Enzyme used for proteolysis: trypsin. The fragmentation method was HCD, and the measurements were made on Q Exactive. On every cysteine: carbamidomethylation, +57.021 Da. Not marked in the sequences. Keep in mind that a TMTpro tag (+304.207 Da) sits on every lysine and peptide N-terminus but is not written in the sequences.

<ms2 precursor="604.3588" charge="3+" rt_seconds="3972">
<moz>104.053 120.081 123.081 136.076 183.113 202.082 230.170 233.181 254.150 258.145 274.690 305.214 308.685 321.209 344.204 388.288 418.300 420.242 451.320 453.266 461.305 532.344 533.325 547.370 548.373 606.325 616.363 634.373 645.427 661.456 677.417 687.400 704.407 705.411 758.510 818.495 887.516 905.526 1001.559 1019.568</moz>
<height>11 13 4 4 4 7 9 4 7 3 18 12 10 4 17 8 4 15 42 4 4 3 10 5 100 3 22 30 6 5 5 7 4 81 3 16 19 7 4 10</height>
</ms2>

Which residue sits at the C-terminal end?
K (lysine).

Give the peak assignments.
y1 (451.32); y2 (548.37); y2 2+ (274.69); y3 (661.46); b1 (420.24); b2 (533.33); b3 (634.37); b4 (705.41); b5 (818.50); b6 (905.53); b7 (1019.57); b3-H2O (616.36); b4-H2O (687.40); b6-H2O (887.52); b7-H2O (1001.56); a4 (677.42); SN internal (202.08); imm. M (104.05); cleaved tag (305.21)

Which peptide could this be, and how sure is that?
DLTALSNMLPK
Estimated confidence: confident

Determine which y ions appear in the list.
y1, y2 and y3.